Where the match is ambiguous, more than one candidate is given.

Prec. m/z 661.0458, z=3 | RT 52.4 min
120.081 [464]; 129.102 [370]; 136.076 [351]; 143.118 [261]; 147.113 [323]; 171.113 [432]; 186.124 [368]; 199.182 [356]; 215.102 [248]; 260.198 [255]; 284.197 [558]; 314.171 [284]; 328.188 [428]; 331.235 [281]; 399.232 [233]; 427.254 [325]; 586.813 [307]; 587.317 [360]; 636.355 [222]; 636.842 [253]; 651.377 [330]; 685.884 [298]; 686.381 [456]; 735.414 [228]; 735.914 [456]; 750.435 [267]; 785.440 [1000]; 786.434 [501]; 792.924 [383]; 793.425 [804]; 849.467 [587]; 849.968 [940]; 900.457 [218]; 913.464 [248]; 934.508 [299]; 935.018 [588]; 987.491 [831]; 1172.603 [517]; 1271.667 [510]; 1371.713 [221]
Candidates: {"LGILDVVVK(+57.02)SDPVEEAIK": "90%"}
Mods: carbamidomethylation on K9
Intensity explained: 67%
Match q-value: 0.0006
Protein: Peroxisomal bifunctional enzyme (Ehhadh, Q9DBM2)
Order not shown by the fragments: P12-E15
Labelled peaks:
y1-H2O 129.102
a2 143.118
y1 147.113
b2 171.113
internal DV 215.102
y2 260.198
b3 284.197
internal DVV 314.171
internal LDV 328.188
y3 331.235
internal LDVV 427.254
y10^2+ 586.813
y10^2+ isotope 587.317
y11^2+ 636.355
y12^2+ 685.884
y12^2+ isotope 686.381
y13^2+ 735.414
y7 785.440
y14^2+ 792.924
y15^2+ 849.467
y15^2+ isotope 849.968
y8 900.457
y17^2+ 934.508
y9 987.491
y10 1172.603
y11 1271.667

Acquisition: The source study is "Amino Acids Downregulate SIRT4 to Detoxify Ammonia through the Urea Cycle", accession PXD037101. The sample is from Mus musculus. Recorded for this sample: material: liver; extract: carbamyl-lysine peptide immunoenrichment. The proteins were cleaved with trypsin. The instrument was Orbitrap Fusion Lumos, and the fragmentation method was HCD.